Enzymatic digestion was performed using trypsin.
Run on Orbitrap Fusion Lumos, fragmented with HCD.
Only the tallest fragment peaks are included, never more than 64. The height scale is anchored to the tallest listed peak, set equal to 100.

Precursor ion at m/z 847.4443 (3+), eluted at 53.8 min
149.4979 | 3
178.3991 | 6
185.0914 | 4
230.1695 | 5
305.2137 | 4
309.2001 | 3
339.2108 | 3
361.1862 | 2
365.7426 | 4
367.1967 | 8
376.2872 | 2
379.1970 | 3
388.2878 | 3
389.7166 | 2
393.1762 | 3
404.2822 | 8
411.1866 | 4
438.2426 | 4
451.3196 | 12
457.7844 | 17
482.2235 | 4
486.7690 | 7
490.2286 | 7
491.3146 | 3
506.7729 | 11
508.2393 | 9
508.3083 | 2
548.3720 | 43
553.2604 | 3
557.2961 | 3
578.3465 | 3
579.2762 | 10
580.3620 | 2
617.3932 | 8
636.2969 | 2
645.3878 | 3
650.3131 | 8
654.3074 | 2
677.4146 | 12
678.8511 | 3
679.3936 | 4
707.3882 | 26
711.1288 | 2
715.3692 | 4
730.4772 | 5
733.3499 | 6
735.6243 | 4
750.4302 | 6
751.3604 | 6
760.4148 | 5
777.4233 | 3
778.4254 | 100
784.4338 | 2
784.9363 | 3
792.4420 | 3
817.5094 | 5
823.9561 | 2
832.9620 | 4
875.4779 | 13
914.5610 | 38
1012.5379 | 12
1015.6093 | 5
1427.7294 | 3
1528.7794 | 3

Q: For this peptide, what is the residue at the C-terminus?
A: Lysine, symbol K.

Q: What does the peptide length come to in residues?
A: The peptide has 19 residues.

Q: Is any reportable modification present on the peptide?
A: Yes. Modification entry: a TMTpro tag on the N-terminus, phosphorylation on S17 and a TMTpro tag on K19.

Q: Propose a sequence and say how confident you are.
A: [TMTpro]-VSSEAPPPSEAATPSLS[Phospho]PK[TMTpro] 0.99

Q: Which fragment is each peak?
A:
ion	m/z
b_5	778.4254
y_2	548.3720
y_6-H3PO4	914.5610
b_4	707.3882
y_6-H3PO4++	457.7844
b_6	875.4779
y_1	451.3196
y_6	1012.5379
y_6++	506.7729
PPPSEA internal	579.2762
PPPSE internal	508.2393
y_3-H3PO4	617.3932
b_1	404.2822
a_5	750.4302
b_5-H2O	760.4148
y_4-H3PO4	730.4772
y_5-H3PO4	817.5094
y_7-H3PO4	1015.6093
y_14-H3PO4++	832.9620
a_4	679.3936
y_4-H3PO4++	365.7426
tag ion	305.2137
PPSEA internal	482.2235
PS internal	185.0914
y_3	715.3692
PPSE internal	411.1866
PPSEAA internal	553.2604
b_3	578.3465
PPPS internal	379.1970
y_3-H3PO4++	309.2001
b_13	1528.7794
b_12	1427.7294
y_7++	557.2961
b_2	491.3146
y_13-H3PO4++ isotope	784.9363
y_7-H3PO4++	508.3083
a_1	376.2872
y_13-H3PO4++	784.4338

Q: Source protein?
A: BAH and coiled-coil domain-containing protein 1 (BAHCC1, Q9P281), residues 2059 to 2077.

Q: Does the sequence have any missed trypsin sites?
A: No site was missed.

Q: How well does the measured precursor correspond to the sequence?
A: The calculated m/z equals 847.4429; accordingly, the error equals +1.7 ppm.